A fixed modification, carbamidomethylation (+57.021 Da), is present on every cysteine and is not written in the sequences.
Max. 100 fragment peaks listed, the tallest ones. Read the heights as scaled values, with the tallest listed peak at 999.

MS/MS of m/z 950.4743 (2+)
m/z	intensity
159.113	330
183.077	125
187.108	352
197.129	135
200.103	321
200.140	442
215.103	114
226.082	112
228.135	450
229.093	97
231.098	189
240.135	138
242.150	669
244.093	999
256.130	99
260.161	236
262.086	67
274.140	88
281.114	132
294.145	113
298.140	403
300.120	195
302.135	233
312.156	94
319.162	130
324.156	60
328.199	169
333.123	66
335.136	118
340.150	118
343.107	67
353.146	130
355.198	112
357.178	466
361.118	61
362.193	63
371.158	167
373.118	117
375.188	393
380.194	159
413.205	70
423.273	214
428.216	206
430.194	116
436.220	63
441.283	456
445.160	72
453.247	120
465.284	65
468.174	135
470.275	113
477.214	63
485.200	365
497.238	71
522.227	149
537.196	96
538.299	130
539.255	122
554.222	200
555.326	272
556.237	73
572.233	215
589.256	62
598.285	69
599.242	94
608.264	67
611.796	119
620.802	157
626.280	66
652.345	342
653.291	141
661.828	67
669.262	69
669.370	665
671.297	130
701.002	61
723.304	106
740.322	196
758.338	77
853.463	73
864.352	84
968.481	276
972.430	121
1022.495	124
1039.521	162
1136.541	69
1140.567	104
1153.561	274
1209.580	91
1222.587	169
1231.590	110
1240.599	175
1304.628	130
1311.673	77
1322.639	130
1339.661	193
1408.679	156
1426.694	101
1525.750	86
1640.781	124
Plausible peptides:
1. AQKINNPSDANSVSVDQL [99%]
PTMs: none; Calculated monoisotopic mass: 1898.9334 Da; Cleavages seen: 13 of 17; Protein: Amidase domain-containing protein (faah-3, O45089); Position in protein: 152-169; Protein's organism: Caenorhabditis elegans; Measured neutral mass: 1898.934 Da
Ions assigned:
260.161: y2 +QL
375.188: y3 +D
1231.590: y12
200.103: b2 +AQ
328.199: b3 +K
441.283: b4 +I
555.326: b5 +N
669.370: b6 +N
968.481: b9 +PSD
1039.521: b10 +A
1153.561: b11 +N
1240.599: b12 +S
620.802: b12++
1339.661: b13 +V
1426.694: b14 +S
1525.750: b15 +V
1640.781: b16 +D
242.150: y2-H2O
357.178: y3-H2O
183.077: b2-NH3
423.273: b4-H2O
538.299: b5-NH3
652.345: b6-NH3
1022.495: b10-NH3
1136.541: b11-NH3
1222.587: b12-H2O
611.796: b12-H2O++
1322.639: b13-NH3
661.828: b13-NH3++
1408.679: b14-H2O
1311.673: a13
256.130: int(SVS-H2O)
274.140: int(SVS)
300.120: int(PSD)
302.135: int(SVD)
371.158: int(PSDA)
430.194: int(SVDQ)
470.275: int(KINN)
485.200: int(PSDAN)
572.233: int(PSDANS)

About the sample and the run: Sample: Caenorhabditis elegans. Experimental condition: strain: syp-4::ha(ie29); gfp::cosa-1(meIs8); genotype: HA-tagged SYP-4, GFP-tagged COSA-1; material: meiotic nuclei from germline; time: young adult (48 hours after L1); medium: peptone-enriched nematode growth medium with E. coli OP50; treatment: bait: anti-HA antibody (SYP-4::HA); extract: anti-HA immunoprecipitation, in-gel digestion. The proteins were cleaved with chymotrypsin.